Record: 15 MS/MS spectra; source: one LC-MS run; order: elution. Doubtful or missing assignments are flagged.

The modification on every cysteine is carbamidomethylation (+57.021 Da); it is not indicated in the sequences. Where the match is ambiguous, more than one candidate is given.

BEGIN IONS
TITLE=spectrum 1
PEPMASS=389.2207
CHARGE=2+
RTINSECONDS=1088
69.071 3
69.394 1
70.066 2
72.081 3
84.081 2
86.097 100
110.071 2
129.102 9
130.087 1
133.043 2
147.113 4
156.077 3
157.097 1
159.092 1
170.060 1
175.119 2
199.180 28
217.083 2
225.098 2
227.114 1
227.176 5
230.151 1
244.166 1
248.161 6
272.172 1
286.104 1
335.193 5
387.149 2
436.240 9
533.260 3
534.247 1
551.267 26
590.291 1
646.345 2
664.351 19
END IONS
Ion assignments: 147.113 [y1 +K] | 248.161 [y2 +T] | 335.193 [y3 +S] | 436.240 [y4 +T] | 551.267 [y5 +D] | 664.351 [y6 +L] | 227.176 [b2 +IL] | 129.102 [y1-H2O] | 130.087 [y1-NH3] | 230.151 [y2-H2O] | 533.260 [y5-H2O] | 646.345 [y6-H2O] | 199.180 [a2] | 217.083 [int DT] | 84.081 [imm. K-NH3] | 86.097 [imm. L/I]
Best match: ILDTSTK
Match confidence: 0.99
Mods: none
Formula: C33H60N8O13
Mass error: -1.5 ppm
Share of listed intensity explained: 87%

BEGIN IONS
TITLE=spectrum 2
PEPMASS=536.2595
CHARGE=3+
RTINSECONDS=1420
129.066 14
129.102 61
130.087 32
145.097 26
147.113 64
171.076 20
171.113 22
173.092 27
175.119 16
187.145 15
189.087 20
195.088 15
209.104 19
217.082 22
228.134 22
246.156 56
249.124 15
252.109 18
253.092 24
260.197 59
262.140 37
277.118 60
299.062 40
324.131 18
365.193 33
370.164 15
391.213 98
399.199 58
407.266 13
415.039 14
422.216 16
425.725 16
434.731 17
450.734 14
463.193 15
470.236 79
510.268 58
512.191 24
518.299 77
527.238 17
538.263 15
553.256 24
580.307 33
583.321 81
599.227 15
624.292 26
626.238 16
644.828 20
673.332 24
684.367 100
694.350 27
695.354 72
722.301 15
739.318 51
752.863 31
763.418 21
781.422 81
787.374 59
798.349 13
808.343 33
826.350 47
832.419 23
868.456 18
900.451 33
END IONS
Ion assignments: 147.113 [y1 +K] | 262.140 [y2 +D] | 399.199 [y3 +H] | 470.236 [y4 +A] | 583.321 [y5 +L] | 684.367 [y6 +T] | 781.422 [y7 +P] | 391.213 [y7^2+] | 228.134 [b2 +IN] | 365.193 [b3 +H] | 422.216 [b4 +G] | 553.256 [b5 +M] | 826.350 [b8 +SDA] | 129.102 [y1-H2O] | 130.087 [y1-NH3] | 763.418 [y7-H2O] | 808.343 [b8-H2O] | 324.131 [int AHD]
Best match: INHGMSDAPTLAHDK
Match confidence: 0.99
Mods: none
Formula: C67H107N21O23S
Mass error: -0.2 ppm
Share of listed intensity explained: 42%
From protein: Tetratricopeptide repeat protein (F7D13_05225, A0ABX6ENP2)

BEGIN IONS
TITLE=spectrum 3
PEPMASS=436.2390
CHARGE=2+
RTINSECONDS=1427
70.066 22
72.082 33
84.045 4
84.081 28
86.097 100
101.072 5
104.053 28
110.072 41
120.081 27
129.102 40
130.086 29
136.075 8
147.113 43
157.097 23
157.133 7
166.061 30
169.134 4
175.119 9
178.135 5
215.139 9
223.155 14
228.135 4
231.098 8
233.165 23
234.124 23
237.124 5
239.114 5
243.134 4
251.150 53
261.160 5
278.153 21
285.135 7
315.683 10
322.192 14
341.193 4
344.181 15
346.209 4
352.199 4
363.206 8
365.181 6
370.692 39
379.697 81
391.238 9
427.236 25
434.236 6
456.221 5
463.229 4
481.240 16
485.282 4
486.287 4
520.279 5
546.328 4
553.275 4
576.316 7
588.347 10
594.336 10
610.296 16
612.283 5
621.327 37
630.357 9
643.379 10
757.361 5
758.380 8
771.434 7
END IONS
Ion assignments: 147.113 [y1 +K] | 278.153 [y2 +M] | 391.238 [y3 +I] | 520.279 [y4 +E] | 621.327 [y5 +T] | 758.380 [y6 +H] | 379.697 [y6^2+] | 251.150 [b2 +LH] | 352.199 [b3 +T] | 481.240 [b4 +E] | 129.102 [y1-H2O] | 130.086 [y1-NH3] | 370.692 [y6-H2O^2+] | 463.229 [b4-H2O] | 576.316 [b5-H2O] | 223.155 [a2] | 427.236 [parent-H2O^2+] | 215.139 [int EI-CO] | 231.098 [int TE] | 239.114 [int HT] | 243.134 [int EI] | 344.181 [int TEI] | 84.045 [imm. E-H2O] | 84.081 [imm. K-NH3] | 86.097 [imm. L/I] | 104.053 [imm. M] | 110.072 [imm. H]
Best match: LHTEIMK
Match confidence: 0.99
Mods: none
Formula: C38H66N10O11S
Mass error: +0.1 ppm
Share of listed intensity explained: 64%

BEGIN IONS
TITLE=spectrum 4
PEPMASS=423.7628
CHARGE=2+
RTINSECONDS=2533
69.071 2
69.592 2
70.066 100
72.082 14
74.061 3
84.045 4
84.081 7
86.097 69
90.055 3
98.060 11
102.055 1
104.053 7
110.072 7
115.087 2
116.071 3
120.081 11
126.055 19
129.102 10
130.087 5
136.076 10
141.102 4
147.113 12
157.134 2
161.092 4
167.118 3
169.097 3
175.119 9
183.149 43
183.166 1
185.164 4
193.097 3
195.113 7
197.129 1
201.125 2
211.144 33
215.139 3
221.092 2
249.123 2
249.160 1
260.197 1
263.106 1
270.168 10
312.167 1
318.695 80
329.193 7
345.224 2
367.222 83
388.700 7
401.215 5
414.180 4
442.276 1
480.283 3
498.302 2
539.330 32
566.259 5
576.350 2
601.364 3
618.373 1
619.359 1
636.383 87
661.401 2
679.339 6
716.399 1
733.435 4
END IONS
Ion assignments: 175.119 [y1 +R] | 329.193 [y3 +PG] | 442.276 [y4 +L] | 539.330 [y5 +P] | 270.168 [y5^2+] | 636.383 [y6 +P] | 318.695 [y6^2+] | 733.435 [y7 +P] | 367.222 [y7^2+] | 211.144 [b2 +IP] | 312.167 [y3-NH3] | 619.359 [y6-NH3] | 183.149 [a2] | 167.118 [int PP-CO] | 195.113 [int PP] | 70.066 [imm. P] | 86.097 [imm. L/I]
Best match: IPPPLPGR
Match confidence: 0.99
Mods: none
Formula: C40H67N11O9
Mass error: -1.5 ppm
Share of listed intensity explained: 73%

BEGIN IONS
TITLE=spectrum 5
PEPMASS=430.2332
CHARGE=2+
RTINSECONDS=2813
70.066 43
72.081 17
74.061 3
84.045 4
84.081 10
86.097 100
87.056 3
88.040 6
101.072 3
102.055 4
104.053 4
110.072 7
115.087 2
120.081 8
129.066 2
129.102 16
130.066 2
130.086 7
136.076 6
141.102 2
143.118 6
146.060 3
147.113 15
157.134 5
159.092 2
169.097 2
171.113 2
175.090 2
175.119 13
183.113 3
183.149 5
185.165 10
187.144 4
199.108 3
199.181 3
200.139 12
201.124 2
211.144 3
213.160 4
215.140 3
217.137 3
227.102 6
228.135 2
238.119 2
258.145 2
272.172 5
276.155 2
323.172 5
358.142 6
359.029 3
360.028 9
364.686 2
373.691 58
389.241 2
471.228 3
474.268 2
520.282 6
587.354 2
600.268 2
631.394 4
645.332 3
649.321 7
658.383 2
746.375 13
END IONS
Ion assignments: 147.113 [y1 +K] | 276.155 [y2 +E] | 389.241 [y3 +L] | 520.282 [y4 +M] | 649.321 [y5 +E] | 746.375 [y6 +P] | 373.691 [y6^2+] | 211.144 [b2 +LP] | 471.228 [b4 +EM] | 129.102 [y1-H2O] | 130.086 [y1-NH3] | 258.145 [y2-H2O] | 364.686 [y6-H2O^2+] | 183.149 [a2] | 199.108 [int PE-CO] | 227.102 [int PE] | 358.142 [int PEM] | 600.268 [int PEMLE] | 70.066 [imm. P] | 84.045 [imm. E-H2O] | 84.081 [imm. K-NH3] | 86.097 [imm. L/I] | 102.055 [imm. E] | 104.053 [imm. M]
Best match: LPEMLEK
Match confidence: 0.99
Mods: none
Formula: C38H66N8O12S
Mass error: -0.3 ppm
Share of listed intensity explained: 64%
From protein: ChbG/HpnK family deacetylase (EHO51_06200, A0A3G8M356)

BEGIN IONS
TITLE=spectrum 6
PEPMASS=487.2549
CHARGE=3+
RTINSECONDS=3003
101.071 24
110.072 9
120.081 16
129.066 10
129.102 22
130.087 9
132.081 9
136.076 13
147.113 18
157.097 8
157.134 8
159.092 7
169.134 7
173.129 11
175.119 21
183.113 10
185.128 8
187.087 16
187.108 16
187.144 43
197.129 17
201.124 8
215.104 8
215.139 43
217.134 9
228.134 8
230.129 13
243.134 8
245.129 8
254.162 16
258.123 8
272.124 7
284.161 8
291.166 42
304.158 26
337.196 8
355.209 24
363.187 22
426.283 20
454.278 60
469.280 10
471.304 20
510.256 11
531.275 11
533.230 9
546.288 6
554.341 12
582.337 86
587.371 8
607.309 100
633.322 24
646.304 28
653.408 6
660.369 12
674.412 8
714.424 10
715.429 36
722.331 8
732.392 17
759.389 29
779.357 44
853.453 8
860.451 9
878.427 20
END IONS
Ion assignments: 147.113 [y1 +K] | 363.187 [y3 +SE] | 510.256 [y4 +F] | 607.309 [y5 +P] | 304.158 [y5^2+] | 722.331 [y6 +D] | 779.357 [y7 +G] | 878.427 [y8 +V] | 254.162 [b2 +RP] | 355.209 [b3 +T] | 454.278 [b4 +V] | 582.337 [b5 +Q] | 853.453 [b8 +VGD] | 129.102 [y1-H2O] | 130.087 [y1-NH3] | 337.196 [b3-H2O] | 426.283 [a4] | 554.341 [a5] | 157.097 [int VG] | 173.129 [int TV-CO] | 183.113 [int TV-H2O] | 201.124 [int TV] | 217.134 [int PF-CO] | 228.134 [int VQ] | 245.129 [int PF] | 272.124 [int VGD] | 101.071 [imm. Q] | 120.081 [imm. F]
Best match: RPTVQVGDPFSEK
Match confidence: 0.99
Mods: none
Formula: C64H102N18O21
Mass error: -2.6 ppm
Share of listed intensity explained: 53%
From protein: Phosphoribosylformylglycinamidine synthase subunit PurL (purL, A0ABX6EHS2)

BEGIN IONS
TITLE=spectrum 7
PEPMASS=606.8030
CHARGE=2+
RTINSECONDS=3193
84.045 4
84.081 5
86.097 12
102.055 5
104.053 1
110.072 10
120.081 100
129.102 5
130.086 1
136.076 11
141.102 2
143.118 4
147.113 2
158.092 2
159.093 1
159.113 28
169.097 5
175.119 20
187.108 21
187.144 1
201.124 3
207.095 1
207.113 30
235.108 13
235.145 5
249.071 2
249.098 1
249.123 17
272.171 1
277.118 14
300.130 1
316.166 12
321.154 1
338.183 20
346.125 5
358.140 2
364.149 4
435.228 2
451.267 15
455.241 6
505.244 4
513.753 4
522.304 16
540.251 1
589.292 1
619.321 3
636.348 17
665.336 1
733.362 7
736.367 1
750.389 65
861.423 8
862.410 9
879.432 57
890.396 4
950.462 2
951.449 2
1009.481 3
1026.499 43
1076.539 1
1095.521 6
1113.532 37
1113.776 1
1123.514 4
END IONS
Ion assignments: 175.119 [y1 +R] | 338.183 [y2 +Y] | 451.267 [y3 +L] | 522.304 [y4 +A] | 636.348 [y5 +N] | 750.389 [y6 +N] | 879.432 [y7 +E] | 1026.499 [y8 +F] | 513.753 [y8^2+] | 1113.532 [y9 +S] | 187.108 [b2 +VS] | 158.092 [y1-NH3] | 321.154 [y2-NH3] | 619.321 [y5-NH3] | 733.362 [y6-NH3] | 861.423 [y7-H2O] | 862.410 [y7-NH3] | 1009.481 [y8-NH3] | 505.244 [y8-NH3^2+] | 1095.521 [y9-H2O] | 169.097 [b2-H2O] | 316.166 [b3-H2O] | 159.113 [a2] | 207.113 [int SF-CO] | 235.108 [int SF] | 249.123 [int FE-CO] | 277.118 [int FE] | 300.130 [int NNA] | 364.149 [int SFE] | 84.045 [imm. E-H2O] | 86.097 [imm. L/I] | 102.055 [imm. E] | 120.081 [imm. F] | 136.076 [imm. Y]
Best match: VSFENNALYR
Match confidence: 0.99
Mods: none
Formula: C54H81N15O17
Mass error: -1.7 ppm
Share of listed intensity explained: 89%

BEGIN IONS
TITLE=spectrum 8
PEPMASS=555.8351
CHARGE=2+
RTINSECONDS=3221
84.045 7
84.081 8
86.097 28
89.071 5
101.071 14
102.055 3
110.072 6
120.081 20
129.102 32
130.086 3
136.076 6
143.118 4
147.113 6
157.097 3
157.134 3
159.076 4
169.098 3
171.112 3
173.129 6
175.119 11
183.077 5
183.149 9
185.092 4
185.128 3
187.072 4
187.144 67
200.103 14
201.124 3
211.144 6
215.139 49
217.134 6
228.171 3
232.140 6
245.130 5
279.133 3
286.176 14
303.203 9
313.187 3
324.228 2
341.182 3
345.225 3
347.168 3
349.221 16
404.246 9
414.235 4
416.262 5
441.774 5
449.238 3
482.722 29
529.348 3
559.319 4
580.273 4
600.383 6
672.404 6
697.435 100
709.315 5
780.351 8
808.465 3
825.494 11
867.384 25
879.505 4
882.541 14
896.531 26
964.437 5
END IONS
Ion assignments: 175.119 [y1 +R] | 345.225 [y3 +AV] | 416.262 [y4 +A] | 529.348 [y5 +L] | 600.383 [y6 +A] | 697.435 [y7 +P] | 349.221 [y7^2+] | 825.494 [y8 +Q] | 896.531 [y9 +A] | 215.139 [b2 +TL] | 286.176 [b3 +A] | 414.235 [b4 +Q] | 808.465 [y8-NH3] | 879.505 [y9-NH3] | 187.144 [a2] | 143.118 [int AV-CO] | 157.134 [int LA-CO] | 169.098 [int PA] | 171.112 [int AV] | 185.128 [int LA] | 200.103 [int AQ] | 313.187 [int LAQ] | 84.045 [imm. Q-NH3] | 86.097 [imm. L/I] | 101.071 [imm. Q]
Best match: TLAQPALAAVR
Match confidence: 0.99
Mods: none
Formula: C49H87N15O14
Mass error: -0.0 ppm
Share of listed intensity explained: 58%
From protein: Valine--tRNA ligase (valS, A0A9W6LQQ4)

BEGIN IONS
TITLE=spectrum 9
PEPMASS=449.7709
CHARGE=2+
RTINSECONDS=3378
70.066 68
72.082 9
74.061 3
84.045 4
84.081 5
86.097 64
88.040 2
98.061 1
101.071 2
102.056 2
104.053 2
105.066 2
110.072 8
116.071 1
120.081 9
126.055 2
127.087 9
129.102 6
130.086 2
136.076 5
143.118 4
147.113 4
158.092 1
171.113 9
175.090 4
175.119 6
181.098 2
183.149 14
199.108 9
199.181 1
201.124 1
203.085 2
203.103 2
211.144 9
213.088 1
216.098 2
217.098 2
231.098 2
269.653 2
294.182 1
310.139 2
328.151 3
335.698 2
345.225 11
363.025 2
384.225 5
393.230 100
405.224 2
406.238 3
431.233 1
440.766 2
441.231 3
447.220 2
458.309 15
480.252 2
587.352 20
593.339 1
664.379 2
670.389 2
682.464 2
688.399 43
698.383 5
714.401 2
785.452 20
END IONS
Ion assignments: 175.119 [y1 +R] | 345.225 [y3 +GL] | 458.309 [y4 +L] | 587.352 [y5 +E] | 294.182 [y5^2+] | 688.399 [y6 +T] | 785.452 [y7 +P] | 393.230 [y7^2+] | 211.144 [b2 +LP] | 441.231 [b4 +TE] | 158.092 [y1-NH3] | 670.389 [y6-H2O] | 335.698 [y6-H2O^2+] | 384.225 [y7-H2O^2+] | 183.149 [a2] | 440.766 [parent-H2O^2+] | 143.118 [int LG-CO] | 171.113 [int LG] | 181.098 [int PT-H2O] | 199.108 [int PT] | 203.103 [int TE-CO] | 213.088 [int TE-H2O] | 231.098 [int TE] | 310.139 [int PTE-H2O] | 328.151 [int PTE] | 70.066 [imm. P] | 74.061 [imm. T] | 84.045 [imm. E-H2O] | 86.097 [imm. L/I] | 102.056 [imm. E]
Best match: LPTELGLR
Match confidence: 0.99
Mods: none
Formula: C40H71N11O12
Mass error: -1.2 ppm
Share of listed intensity explained: 80%

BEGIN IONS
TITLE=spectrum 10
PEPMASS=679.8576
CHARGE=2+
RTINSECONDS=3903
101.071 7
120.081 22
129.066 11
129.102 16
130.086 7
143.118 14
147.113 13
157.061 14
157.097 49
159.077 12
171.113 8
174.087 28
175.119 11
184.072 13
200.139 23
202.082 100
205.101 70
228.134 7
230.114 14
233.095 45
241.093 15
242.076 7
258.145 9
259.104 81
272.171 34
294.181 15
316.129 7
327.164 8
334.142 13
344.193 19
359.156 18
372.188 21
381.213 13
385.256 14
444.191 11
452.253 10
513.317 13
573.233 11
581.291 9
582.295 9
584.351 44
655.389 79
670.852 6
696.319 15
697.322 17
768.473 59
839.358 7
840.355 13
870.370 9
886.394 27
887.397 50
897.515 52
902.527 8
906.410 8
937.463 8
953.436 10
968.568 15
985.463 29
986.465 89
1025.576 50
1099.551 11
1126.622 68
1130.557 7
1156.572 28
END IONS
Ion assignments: 175.119 [y1 +R] | 272.171 [y2 +P] | 385.256 [y3 +L] | 513.317 [y4 +Q] | 584.351 [y5 +A] | 655.389 [y6 +A] | 768.473 [y7 +I] | 897.515 [y8 +E] | 1025.576 [y10 +GA] | 1126.622 [y11 +T] | 233.095 [b2 +TM] | 334.142 [b3 +T] | 316.129 [b3-H2O] | 444.191 [b5-H2O] | 573.233 [b6-H2O] | 205.101 [a2] | 670.852 [parent-H2O^2+] | 230.114 [int TGA] | 359.156 [int TGAE] | 101.071 [imm. Q]
Best match: TMTGAEIAAQLPR
Match confidence: 0.99
Mods: none
Formula: C57H99N17O19S
Mass error: -1.3 ppm
Share of listed intensity explained: 41%
From protein: DUF4214 domain-containing protein (EHO51_00090, A0A3G8M069)

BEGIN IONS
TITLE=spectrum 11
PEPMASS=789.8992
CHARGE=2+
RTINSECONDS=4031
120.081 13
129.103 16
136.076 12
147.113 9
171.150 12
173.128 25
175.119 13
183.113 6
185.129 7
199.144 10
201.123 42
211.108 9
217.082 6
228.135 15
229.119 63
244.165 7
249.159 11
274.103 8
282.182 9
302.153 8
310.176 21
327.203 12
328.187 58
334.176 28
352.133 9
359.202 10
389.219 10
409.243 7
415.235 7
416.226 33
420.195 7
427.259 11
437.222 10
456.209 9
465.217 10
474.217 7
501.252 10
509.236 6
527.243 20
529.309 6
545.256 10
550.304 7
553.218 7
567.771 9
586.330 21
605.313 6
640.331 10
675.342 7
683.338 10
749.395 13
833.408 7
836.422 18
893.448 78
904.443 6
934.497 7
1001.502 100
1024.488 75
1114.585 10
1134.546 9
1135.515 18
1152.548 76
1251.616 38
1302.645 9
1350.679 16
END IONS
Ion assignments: 175.119 [y1 +R] | 359.202 [y3 +PS] | 416.226 [y4 +G] | 529.309 [y5 +I] | 586.330 [y6 +G] | 749.395 [y7 +Y] | 836.422 [y8 +S] | 893.448 [y9 +G] | 1024.488 [y10 +M] | 1152.548 [y11 +Q] | 1251.616 [y12 +V] | 1350.679 [y13 +V] | 229.119 [b2 +EV] | 328.187 [b3 +V] | 427.259 [b4 +V] | 1134.546 [y11-H2O] | 1135.515 [y11-NH3] | 567.771 [y11-H2O^2+] | 211.108 [b2-H2O] | 310.176 [b3-H2O] | 409.243 [b4-H2O] | 201.123 [a2] | 171.150 [int VV-CO] | 199.144 [int VV] | 228.135 [int VQ] | 327.203 [int VVQ] | 334.176 [int YGI] | 136.076 [imm. Y]
Best match: EVVVQMGSYGIGPSR
Match confidence: 0.99
Mods: none
Formula: C68H111N19O22S
Mass error: -2.1 ppm
Share of listed intensity explained: 63%

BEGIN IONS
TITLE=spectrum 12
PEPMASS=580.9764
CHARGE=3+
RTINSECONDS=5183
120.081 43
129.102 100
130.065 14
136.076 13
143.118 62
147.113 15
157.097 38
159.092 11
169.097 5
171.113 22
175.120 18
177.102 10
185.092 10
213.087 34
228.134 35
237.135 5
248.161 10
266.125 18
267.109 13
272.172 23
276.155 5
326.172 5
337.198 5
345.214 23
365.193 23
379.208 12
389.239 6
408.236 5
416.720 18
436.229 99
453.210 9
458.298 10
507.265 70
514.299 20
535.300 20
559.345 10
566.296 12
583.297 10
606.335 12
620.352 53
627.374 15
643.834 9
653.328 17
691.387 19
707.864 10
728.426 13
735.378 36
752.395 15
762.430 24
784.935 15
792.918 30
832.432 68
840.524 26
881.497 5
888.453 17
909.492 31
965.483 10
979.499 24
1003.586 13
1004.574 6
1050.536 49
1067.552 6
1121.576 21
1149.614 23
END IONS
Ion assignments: 175.120 [y1 +R] | 379.208 [y3 +FG] | 436.229 [y4 +G] | 507.265 [y5 +A] | 620.352 [y6 +L] | 735.378 [y7 +D] | 832.432 [y8 +P] | 416.720 [y8^2+] | 979.499 [y9 +F] | 1050.536 [y10 +A] | 1149.614 [y11 +V] | 643.834 [y12^2+ +H] | 707.864 [y14^2+ +GA] | 792.918 [y16^2+ +AV] | 157.097 [b2 +GV] | 228.134 [b3 +A] | 691.387 [b8] | 762.430 [b9 +A] | 909.492 [b10 +F] | 1121.576 [b12 +PD] | 566.296 [y11-H2O^2+] | 129.102 [a2] | 881.497 [a10] | 143.118 [int VA-CO] | 171.113 [int VA] | 185.092 [int PD-CO] | 213.087 [int PD] | 237.135 [int HV] | 266.125 [int GAH] | 326.172 [int PDL] | 365.193 [int VGAH] | 120.081 [imm. F]
Best match: GVAVGAHVAFPDLAGFGR
Match confidence: 0.99
Mods: none
Formula: C80H121N23O21
Mass error: -1.9 ppm
Share of listed intensity explained: 72%
From protein: 5-oxoprolinase subunit A (pxpA, A0ABX6ELF5)

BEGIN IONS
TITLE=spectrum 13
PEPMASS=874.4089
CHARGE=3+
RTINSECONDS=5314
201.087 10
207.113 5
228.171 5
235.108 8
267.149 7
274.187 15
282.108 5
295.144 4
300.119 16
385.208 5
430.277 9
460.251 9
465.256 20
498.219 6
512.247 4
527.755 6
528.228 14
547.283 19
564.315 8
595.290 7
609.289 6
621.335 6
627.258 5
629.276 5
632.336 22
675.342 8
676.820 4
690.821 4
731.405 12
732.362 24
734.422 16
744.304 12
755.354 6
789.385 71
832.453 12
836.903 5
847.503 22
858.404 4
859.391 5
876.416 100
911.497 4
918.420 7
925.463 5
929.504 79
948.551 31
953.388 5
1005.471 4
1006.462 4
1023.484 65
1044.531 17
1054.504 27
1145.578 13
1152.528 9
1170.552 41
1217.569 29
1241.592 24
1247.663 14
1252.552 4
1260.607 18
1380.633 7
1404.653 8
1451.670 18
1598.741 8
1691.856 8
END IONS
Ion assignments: 274.187 [y2 +VR] | 460.251 [y4 +GE] | 547.283 [y5 +S] | 675.342 [y6 +Q] | 732.362 [y7 +G] | 789.385 [y8 +G] | 876.416 [y9 +S] | 1023.484 [y10 +F] | 512.247 [y10^2+] | 1170.552 [y11 +F] | 1241.592 [y12 +A] | 1404.653 [y13 +Y] | 201.087 [b2 +AE] | 925.463 [b9] | 1054.504 [b10 +E] | 527.755 [b10^2+] | 1217.569 [b11 +Y] | 609.289 [b11^2+] | 1380.633 [b12 +Y] | 690.821 [b12^2+] | 1451.670 [b13 +A] | 1598.741 [b14 +F] | 858.404 [y9-H2O] | 859.391 [y9-NH3] | 1005.471 [y10-H2O] | 1006.462 [y10-NH3] | 564.315 [b6-H2O] | 207.113 [int YA-CO] | 228.171 [int VK] | 235.108 [int YA] | 267.149 [int FF-CO] | 295.144 [int FF] | 498.219 [int PGDLD] | 627.258 [int PGDLDE]
Best match: AEVKPGDLDEYYAFFSGGQSGEVR
Match confidence: 0.99
Mods: none
Formula: C117H169N29O40
Mass error: -1.3 ppm
Share of listed intensity explained: 59%
From protein: Nitrous-oxide reductase (nosZ, A0A9W6GZE9)

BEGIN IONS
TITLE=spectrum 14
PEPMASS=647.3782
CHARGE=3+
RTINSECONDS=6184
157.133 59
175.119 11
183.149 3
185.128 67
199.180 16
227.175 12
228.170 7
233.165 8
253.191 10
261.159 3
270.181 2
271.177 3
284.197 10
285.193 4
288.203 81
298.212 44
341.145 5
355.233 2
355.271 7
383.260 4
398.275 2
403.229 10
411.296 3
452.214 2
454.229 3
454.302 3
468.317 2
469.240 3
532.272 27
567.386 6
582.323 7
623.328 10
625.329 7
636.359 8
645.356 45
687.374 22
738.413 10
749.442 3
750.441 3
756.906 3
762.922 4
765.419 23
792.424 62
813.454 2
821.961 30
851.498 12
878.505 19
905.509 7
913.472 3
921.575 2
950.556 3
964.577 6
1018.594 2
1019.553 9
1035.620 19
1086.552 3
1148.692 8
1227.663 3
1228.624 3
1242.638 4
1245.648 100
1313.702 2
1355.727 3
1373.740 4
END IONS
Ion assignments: 175.119 [y1 +R] | 288.203 [y2 +L] | 403.229 [y3 +D] | 532.272 [y4 +E] | 645.356 [y5 +I] | 792.424 [y6 +F] | 905.509 [y7 +I] | 1019.553 [y8 +N] | 1245.648 [y10 +PE] | 623.328 [y10^2+] | 1373.740 [y11 +K] | 687.374 [y11^2+] | 765.419 [y13^2+ +GV] | 821.961 [y14^2+ +L] | 878.505 [y15^2+ +L] | 185.128 [b2 +AL] | 298.212 [b3 +L] | 411.296 [b4 +L] | 468.317 [b5 +G] | 567.386 [b6 +V] | 921.575 [b9 +KPE] | 1035.620 [b10 +N] | 1148.692 [b11 +I] | 271.177 [y2-NH3] | 1228.624 [y10-NH3] | 1355.727 [y11-H2O] | 756.906 [y13-NH3^2+] | 813.454 [y14-NH3^2+] | 1018.594 [b10-NH3] | 157.133 [a2] | 199.180 [int LL-CO] | 227.175 [int LL] | 228.170 [int VK] | 233.165 [int IF-CO] | 261.159 [int IF] | 270.181 [int LGV] | 284.197 [int LLG] | 285.193 [int GVK] | 341.145 [int PEN] | 398.275 [int LGVK] | 454.229 [int PENI] | 469.240 [int KPEN]
Best match: ALLLGVKPENIFIEDLR
Match confidence: 0.99
Mods: none
Formula: C90H150N22O25
Mass error: -0.8 ppm
Share of listed intensity explained: 88%

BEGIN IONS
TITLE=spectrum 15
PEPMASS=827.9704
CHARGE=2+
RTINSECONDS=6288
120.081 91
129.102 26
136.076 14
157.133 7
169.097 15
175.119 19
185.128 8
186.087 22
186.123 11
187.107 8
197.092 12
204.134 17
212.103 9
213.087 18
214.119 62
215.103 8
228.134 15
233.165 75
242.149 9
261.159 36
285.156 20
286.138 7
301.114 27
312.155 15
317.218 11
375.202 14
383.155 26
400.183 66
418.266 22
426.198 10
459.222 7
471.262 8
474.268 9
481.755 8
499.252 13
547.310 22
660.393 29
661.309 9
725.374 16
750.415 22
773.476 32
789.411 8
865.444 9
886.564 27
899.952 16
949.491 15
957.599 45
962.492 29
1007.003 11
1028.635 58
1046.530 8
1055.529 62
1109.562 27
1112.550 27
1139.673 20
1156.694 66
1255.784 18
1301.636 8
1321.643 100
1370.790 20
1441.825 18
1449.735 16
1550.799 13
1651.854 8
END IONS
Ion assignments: 204.134 [y2 +GK] | 317.218 [y3 +L] | 418.266 [y4 +T] | 547.310 [y5 +E] | 660.393 [y6 +L] | 773.476 [y7 +L] | 886.564 [y8 +L] | 957.599 [y9 +A] | 1028.635 [y10 +A] | 1156.694 [y11 +Q] | 1370.790 [y13 +DV] | 1441.825 [y14 +A] | 214.119 [b2 +VN] | 285.156 [b3 +A] | 400.183 [b4 +D] | 499.252 [b5 +V] | 129.102 [y1-H2O] | 187.107 [y2-NH3] | 1139.673 [y11-NH3] | 197.092 [b2-NH3] | 383.155 [b4-NH3] | 865.444 [b9-NH3] | 186.123 [a2] | 157.133 [int AL-CO] | 185.128 [int AL] | 186.087 [int NA] | 215.103 [int DV] | 228.134 [int VQ] | 286.138 [int ADV] | 301.114 [int NAD]
Best match: VNADVQAALLLETLGK
Match confidence: 0.60
Other candidates: VNADVQAALILETIGK - 0.35
Likely also present: FLNPDVFTTKPDFPDYLLADR, 3+, precursor 828.75. Ions: 175.119 [y1] | 261.159 [b2] | 375.202 [b3] | 474.268 [y4] | 750.415 [y6] | 962.492 [y8] | 1109.562 [y9] | 1321.643 [y11] | 1449.735 [y12]

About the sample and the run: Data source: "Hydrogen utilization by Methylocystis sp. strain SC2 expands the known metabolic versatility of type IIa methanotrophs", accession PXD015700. Origin (species): Methylocystis hydrogenophila. Proteins were subjected to digestion with trypsin. Measured on Q Exactive.